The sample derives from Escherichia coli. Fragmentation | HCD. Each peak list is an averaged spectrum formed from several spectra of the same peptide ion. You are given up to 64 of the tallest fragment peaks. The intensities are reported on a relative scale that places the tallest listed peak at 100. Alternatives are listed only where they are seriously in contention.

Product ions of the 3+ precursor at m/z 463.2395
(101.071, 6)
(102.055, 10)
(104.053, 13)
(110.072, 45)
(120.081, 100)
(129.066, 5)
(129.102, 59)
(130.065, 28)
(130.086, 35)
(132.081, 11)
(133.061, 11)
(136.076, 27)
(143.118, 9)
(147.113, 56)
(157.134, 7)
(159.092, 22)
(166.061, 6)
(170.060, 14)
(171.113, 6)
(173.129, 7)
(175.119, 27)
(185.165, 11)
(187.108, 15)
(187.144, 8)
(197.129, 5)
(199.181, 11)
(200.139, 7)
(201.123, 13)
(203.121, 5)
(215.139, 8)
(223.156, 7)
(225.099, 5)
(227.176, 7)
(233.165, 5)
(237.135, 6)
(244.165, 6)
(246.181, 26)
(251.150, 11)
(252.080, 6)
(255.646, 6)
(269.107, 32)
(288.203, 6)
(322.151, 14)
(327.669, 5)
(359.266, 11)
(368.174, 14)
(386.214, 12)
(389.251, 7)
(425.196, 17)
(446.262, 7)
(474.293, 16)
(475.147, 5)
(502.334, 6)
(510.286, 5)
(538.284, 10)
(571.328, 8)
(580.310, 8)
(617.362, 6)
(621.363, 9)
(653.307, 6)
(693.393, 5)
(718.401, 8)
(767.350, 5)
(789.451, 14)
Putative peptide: MHVGLDNFDLVK
Certainty: confident
Mods: none; Chemical formula: C62H98N16O18S; Theoretical neutral mass: 1386.6966 Da; Matched intensity: 53%; Protein: Malate:quinone oxidoreductase (mqo, P33940); Order taken from the database: M1-H2
Peaks accounted for:
| m/z | ion |
|---|---|
| 147.11 | y1 |
| 246.18 | y2 |
| 359.27 | y3 |
| 474.29 | y4 |
| 621.36 | y5 |
| 269.11 | b2 |
| 368.17 | b3 |
| 425.20 | b4 |
| 538.28 | b5 |
| 653.31 | b6 |
| 767.35 | b7 |
| 129.10 | y1-18 |
| 130.09 | y1-17 |
| 510.29 | a5 |
| 143.12 | int(GL-28) |
| 171.11 | int(GL) |
| 237.14 | int(HV) |
| 104.05 | M immonium |
| 110.07 | H immonium |
| 120.08 | F immonium |